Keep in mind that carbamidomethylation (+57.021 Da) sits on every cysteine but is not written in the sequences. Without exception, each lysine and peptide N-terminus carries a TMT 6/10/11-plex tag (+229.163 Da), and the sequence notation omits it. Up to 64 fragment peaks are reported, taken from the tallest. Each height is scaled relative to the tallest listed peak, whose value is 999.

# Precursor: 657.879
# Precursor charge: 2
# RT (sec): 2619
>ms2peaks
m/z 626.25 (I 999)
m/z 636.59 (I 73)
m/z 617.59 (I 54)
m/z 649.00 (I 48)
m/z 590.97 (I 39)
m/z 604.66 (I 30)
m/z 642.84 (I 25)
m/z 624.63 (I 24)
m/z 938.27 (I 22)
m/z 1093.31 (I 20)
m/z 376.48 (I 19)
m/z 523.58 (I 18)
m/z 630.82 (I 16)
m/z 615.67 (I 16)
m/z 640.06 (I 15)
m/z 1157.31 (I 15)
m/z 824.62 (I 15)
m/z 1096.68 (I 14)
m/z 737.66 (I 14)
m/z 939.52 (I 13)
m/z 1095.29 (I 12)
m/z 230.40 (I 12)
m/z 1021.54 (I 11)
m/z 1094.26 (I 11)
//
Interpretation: M[+15.9949]NSLTFK
Confidence: 90%
Mods: oxidation on M1; Elemental formula: C53[13C]8H101N11[15N]2O16S; Theoretical neutral mass: 1313.7419 Da; Explained intensity: 7%; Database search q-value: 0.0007; Protein match: Dedicator of cytokinesis protein 7 (DOCK7, Q96N67); Protein positions: 1381-1387; Protein's organism: Homo sapiens; Observed mass: 1313.743 Da
Labelled peaks: {"y(1)": 376.48, "y(2)": 523.58, "y(3)": 624.63, "precursor-H2O++": 649.00}

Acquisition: This one is from Homo sapiens. Recorded for this sample: run type: fraction series; material: hiPSC-derived pancreatic endocrine cells and adult pancreatic islets (mixed in TMT pool); extract: basic pH reversed-phase peptide fraction. The protease here was trypsin. Precursors were fragmented using CID; instrument: Orbitrap Fusion. Fragment tolerance: 0.5 m/z.